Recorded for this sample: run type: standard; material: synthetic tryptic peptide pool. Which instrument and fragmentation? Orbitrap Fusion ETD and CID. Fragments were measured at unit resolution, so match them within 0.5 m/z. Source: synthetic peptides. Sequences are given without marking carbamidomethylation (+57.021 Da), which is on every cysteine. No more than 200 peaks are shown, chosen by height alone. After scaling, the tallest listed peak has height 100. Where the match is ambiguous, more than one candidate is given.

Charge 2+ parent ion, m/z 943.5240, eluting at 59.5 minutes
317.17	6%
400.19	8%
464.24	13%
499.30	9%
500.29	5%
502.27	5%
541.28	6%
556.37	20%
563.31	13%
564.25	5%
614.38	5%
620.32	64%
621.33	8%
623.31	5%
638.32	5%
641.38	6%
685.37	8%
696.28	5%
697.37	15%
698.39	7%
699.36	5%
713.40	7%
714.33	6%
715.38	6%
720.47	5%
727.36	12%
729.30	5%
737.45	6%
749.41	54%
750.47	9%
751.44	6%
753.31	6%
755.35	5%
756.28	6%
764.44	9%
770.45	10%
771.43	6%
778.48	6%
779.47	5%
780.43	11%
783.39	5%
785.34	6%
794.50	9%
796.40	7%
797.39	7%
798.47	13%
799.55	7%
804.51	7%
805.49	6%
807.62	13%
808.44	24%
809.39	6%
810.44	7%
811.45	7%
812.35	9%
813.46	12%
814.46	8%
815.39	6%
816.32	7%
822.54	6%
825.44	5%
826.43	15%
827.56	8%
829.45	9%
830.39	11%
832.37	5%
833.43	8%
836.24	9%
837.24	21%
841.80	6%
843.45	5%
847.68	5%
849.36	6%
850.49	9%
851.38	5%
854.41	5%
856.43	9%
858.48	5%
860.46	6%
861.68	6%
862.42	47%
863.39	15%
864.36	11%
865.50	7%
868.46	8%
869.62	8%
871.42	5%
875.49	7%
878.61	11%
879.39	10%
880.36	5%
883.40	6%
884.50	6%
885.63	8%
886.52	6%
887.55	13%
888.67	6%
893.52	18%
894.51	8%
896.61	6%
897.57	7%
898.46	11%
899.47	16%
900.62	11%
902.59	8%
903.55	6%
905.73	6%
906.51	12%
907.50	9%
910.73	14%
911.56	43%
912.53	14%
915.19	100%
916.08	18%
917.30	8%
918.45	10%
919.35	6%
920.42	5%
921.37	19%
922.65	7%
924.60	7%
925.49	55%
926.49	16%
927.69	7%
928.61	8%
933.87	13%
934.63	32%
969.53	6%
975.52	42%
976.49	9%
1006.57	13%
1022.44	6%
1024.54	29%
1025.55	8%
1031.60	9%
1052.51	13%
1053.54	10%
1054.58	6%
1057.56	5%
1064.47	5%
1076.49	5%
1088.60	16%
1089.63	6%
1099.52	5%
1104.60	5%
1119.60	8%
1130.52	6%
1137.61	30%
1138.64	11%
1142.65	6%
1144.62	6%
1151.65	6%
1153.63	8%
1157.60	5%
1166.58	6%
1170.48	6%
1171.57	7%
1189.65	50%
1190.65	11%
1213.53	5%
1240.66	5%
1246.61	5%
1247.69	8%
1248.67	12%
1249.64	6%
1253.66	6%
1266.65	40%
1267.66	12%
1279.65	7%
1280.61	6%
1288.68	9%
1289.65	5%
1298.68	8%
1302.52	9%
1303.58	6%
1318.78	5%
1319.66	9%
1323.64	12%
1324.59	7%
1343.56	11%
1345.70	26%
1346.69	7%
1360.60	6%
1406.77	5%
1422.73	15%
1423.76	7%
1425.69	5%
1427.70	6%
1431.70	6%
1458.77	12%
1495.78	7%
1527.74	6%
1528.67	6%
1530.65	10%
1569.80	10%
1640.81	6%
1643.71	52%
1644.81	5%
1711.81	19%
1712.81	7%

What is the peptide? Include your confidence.
QDILGAVTLLLEGVM[Oxidation]AAR [firm]

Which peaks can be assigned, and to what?
- 317.17: y3
- 464.24: y4
- 563.31: y5
- 620.32: y6
- 749.41: y7
- 862.42: y8
- 975.52: y9
- 1088.60: y10
- 1189.65: y11
- 1288.68: y12
- 697.37: b7
- 798.47: b8
- 911.56: b9
- 1024.54: b10
- 1137.61: b11
- 1266.65: b12
- 1323.64: b13
- 1422.73: b14
- 1569.80: b15
- 1640.81: b16
- 1711.81: b17
- 780.43: b8-H2O
- 893.52: b9-H2O
- 1006.57: b10-H2O
- 1119.60: b11-H2O
- 1248.67: b12-H2O
- 499.30: a5
- 770.45: a8
- 934.63: prec-H2O 2+
- 564.25: y5 M+1
- 621.33: y6 M+1
- 698.39: b7 M+1
- 750.47: y7 M+1
- 799.55: b8 M+1
- 863.39: y8 M+1
- 912.53: b9 M+1
- 976.49: y9 M+1
- 1025.55: b10 M+1
- 1089.63: y10 M+1
- 1138.64: b11 M+1
- 1190.65: y11 M+1
- 1267.66: b12 M+1
- 1289.65: y12 M+1
- 1324.59: b13 M+1
- 1423.76: b14 M+1
- 1712.81: b17 M+1